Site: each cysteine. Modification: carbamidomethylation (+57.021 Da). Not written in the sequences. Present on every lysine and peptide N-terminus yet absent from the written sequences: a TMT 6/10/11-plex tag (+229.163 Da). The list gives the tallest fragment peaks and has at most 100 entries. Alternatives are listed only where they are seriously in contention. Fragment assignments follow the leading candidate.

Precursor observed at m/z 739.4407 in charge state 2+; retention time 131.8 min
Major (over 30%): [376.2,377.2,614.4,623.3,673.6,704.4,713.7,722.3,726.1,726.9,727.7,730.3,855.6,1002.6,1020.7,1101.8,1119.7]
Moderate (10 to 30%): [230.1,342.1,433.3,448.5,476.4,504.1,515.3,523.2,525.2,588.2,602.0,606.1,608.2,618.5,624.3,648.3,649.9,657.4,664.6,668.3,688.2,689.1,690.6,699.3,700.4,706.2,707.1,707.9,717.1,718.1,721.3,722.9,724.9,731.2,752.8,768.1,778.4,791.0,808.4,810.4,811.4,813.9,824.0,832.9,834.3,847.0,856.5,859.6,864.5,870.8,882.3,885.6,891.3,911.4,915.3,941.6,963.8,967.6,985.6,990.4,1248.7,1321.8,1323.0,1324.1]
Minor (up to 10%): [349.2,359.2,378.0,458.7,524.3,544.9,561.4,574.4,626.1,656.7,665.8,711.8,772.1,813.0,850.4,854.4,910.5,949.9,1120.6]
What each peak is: y3 359.2; y5 515.3; y6 614.4; y8 855.6; y9 1002.6; y10 1101.8; b1 377.2; b2 476.4; b3 623.3; b5 864.5; b7 1020.7; b8 1119.7; a1 349.2; p-H2O++ 730.3; b1 iso1 378.0; y8 iso1 856.5; b8 iso1 1120.6
Candidate: FVFLQVGVPSR
Reliability: 99%
Chemical formula: C68[13C]4H113N16[15N]O16 | Calculated monoisotopic mass: 1476.8656 Da | Intensity explained: 25%

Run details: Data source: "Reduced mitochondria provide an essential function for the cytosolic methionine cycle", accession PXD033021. This sample is of Paratrimastix pyriformis origin. Sample conditions: material: cells; tmt channels: differential centrifugation subcellular fractions (LOPIT). Proteins were proteolysed with trypsin. MS2 spectra: CID, acquired on Orbitrap Fusion. Fragment m/z values are accurate only to about 0.5.